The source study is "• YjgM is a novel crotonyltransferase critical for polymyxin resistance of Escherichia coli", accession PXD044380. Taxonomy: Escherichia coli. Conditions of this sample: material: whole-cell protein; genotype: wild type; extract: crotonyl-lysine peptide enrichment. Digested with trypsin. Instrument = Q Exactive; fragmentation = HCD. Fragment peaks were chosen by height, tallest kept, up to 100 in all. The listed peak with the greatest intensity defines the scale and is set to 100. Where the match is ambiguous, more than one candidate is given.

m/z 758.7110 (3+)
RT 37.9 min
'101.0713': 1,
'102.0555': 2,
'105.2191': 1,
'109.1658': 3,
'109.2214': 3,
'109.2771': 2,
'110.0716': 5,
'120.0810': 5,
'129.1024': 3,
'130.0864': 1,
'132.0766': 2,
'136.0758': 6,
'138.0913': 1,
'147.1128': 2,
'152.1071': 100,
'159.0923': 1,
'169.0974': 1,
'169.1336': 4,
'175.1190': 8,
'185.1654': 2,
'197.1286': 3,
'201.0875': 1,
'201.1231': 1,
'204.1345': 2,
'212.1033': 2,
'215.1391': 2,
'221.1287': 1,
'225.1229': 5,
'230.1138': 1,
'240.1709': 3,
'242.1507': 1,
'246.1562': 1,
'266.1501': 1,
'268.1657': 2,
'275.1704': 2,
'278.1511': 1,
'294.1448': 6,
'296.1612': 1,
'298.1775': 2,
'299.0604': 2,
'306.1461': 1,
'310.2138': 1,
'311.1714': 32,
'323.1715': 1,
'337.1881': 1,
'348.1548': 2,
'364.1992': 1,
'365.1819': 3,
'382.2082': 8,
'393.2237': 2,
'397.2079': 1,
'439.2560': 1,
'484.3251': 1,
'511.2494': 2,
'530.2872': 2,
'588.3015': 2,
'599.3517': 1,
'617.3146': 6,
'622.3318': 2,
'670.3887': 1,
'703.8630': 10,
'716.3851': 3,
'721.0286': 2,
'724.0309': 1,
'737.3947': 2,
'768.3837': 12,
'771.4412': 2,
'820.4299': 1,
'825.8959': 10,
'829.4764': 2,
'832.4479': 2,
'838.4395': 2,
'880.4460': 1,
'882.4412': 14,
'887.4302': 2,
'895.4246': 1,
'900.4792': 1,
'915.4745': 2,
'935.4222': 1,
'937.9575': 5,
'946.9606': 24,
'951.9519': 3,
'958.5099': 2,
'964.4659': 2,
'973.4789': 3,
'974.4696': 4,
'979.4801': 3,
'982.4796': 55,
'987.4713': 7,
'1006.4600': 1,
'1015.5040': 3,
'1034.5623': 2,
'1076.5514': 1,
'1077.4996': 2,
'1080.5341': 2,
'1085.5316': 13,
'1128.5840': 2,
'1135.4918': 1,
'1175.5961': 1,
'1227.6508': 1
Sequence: NK[+68.0262]AELDEYREELVSHFAR
Confidence: very strong
Mods: crotonylation on K2 | Molecular formula: C100H152N28O33 | Calculated monoisotopic mass: 2273.1077 Da | Precursor error: +1.5 ppm | Bond coverage: 15 of 17 | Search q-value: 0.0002 | From protein: Z-ring associated protein G (zapG, P0ADW5) | Position in protein: 41-58 | Neutral mass: 2273.111 Da
Fragment annotation: {"982.4796": "y16++", "311.1714": "b2", "946.9606": "y15++", "882.4412": "y14++", "768.3837": "y12++", "703.8630": "y11++", "825.8959": "y13++", "175.1190": "y1", "382.2082": "b3", "294.1448": "b2-NH3", "617.3146": "y5", "136.0758": "imm(Y)", "110.0716": "imm(H)", "937.9575": "y15-H2O++", "120.0810": "imm(F)", "365.1819": "b3-NH3", "716.3851": "y6", "973.4789": "y16-H2O++", "240.1709": "int(K[+68.0262]A-CO)", "1080.5341": "y17++", "268.1657": "int(K[+68.0262]A)", "622.3318": "y10++", "530.2872": "y4", "393.2237": "y3", "511.2494": "b4", "102.0555": "imm(E)", "958.5099": "y8", "397.2079": "int(K[+68.0262]AE)", "201.0875": "int(AE)", "246.1562": "y2", "364.1992": "b3-H2O"}